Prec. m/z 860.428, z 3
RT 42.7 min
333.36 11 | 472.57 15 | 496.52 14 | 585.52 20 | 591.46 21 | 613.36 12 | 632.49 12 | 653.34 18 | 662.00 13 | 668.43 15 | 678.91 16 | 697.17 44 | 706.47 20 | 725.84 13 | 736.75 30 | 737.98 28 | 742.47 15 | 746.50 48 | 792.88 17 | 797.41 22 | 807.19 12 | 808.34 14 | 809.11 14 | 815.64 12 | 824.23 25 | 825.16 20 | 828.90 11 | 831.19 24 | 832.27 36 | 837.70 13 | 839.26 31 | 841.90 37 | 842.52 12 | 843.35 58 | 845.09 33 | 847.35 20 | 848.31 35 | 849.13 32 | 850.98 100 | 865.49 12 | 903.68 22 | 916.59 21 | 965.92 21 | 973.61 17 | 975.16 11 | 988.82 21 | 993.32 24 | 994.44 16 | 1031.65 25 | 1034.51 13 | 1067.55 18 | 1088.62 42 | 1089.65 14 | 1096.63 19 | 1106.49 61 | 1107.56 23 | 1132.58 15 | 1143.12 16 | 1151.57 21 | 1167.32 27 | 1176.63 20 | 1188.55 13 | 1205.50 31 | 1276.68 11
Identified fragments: 632.49 [y6], 697.17 [b13++], 746.50 [y7], 832.27 [b16++], 842.52 [y8-NH3], 916.59 [y9], 1031.65 [y10], 1067.55 [b21++], 1088.62 [y11], 1089.65 [y11 M+1], 1151.57 [b23++], 1205.50 [y23++]
Putative peptide: AVTELNQHAPLAM(ox)VGDGINDAPAMK (very likely, 90%)
PTMs: oxidation on M13
Monoisotopic mass: 2578.2520 Da
Matched intensity: 22%
Bond coverage: 9 of 24
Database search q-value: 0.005
From protein: Zinc/cadmium/lead-transporting P-type ATPase (zntA, P37617)
Location: 613-637
Organism: Escherichia coli
Observed mass: 2578.262 Da

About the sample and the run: Species listed for the study: Escherichia coli and Salmonella enterica subsp. enterica serovar Typhimurium. Peptides were produced with trypsin as the protease. Low-resolution MS/MS; allow 0.5 m/z on fragment masses.